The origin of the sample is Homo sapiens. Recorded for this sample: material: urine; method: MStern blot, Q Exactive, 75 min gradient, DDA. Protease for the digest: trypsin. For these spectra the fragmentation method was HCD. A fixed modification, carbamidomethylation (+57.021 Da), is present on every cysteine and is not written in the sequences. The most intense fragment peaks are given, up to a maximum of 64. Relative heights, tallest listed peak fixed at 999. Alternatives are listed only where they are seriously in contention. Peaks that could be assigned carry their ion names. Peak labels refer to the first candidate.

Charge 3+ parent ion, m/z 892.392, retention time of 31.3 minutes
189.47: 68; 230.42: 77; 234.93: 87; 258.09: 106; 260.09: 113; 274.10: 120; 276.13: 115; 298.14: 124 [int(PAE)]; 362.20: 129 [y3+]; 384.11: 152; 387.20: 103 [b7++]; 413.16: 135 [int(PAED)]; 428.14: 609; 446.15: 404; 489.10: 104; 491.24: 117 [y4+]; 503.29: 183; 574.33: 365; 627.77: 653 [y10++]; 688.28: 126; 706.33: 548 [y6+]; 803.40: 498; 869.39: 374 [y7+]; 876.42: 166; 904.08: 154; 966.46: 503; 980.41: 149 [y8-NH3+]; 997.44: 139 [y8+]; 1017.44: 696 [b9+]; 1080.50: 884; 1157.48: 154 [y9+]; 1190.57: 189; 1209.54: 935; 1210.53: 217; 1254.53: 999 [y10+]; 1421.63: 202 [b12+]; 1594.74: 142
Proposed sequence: KFQNSPAEDFQEPCQYSQESQK, probability 90%
Chemical formula: C114H167N31O42S | Calculated mass: 2674.1606 Da | Share of listed intensity explained: 42% | Protein's organism: Homo sapiens | Measured neutral mass: 2674.154 Da